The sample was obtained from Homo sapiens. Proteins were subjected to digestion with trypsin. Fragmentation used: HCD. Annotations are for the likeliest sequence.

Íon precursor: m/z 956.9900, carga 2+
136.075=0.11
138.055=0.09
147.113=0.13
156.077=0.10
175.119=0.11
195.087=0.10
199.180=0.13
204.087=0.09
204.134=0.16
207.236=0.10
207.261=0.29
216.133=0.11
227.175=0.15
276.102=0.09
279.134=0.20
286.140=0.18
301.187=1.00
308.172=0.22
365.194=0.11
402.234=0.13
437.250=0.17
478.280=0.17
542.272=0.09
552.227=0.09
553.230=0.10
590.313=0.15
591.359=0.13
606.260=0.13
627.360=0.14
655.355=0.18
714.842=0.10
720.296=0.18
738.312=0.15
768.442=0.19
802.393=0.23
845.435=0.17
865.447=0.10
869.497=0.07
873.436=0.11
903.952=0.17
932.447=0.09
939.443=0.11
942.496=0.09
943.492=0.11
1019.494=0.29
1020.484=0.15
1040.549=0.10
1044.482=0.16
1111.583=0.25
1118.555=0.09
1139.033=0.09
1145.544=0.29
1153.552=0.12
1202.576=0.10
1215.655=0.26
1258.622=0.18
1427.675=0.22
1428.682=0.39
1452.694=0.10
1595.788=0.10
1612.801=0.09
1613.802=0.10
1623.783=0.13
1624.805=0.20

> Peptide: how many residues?
The peptide is 19 residues long.

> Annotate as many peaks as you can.
136.075 is Y immonium | 147.113 is y1+ | 199.180 is a2+ | 204.134 is y2+ | 227.175 is b2+ | 301.187 is y3+ | 308.172 is int GHL | 402.234 is y4+ | 590.313 is y6+ | 627.360 is a6+ | 655.355 is b6+ | 768.442 is b7+ | 802.393 is y8+ | 869.497 is b8+ | 873.436 is y9+ | 1040.549 is b10+ | 1044.482 is y11+ | 1111.583 is b11+ | 1145.544 is y12+ | 1258.622 is y13+ | 1452.694 is y15+ | 1612.801 is b16+ | 1613.802 is b16+ iso1

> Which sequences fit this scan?
LIAYGHLTGNAPDSTTPGK
Match probability: 0.99

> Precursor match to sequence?
Compared with the calculated m/z (956.9918), the error amounts to -1.9 ppm.

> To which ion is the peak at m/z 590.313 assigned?
m/z 590.313 corresponds to y6+, i.e. the last 6 residues (STTPGK), charge 1+.

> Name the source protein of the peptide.
Brefeldin A-inhibited guanine nucleotide-exchange protein 1 (ARFGEF1, Q9Y6D6), residues 106 to 124.

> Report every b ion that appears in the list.
b2, b6, b7, b8, b10, b11 and b16.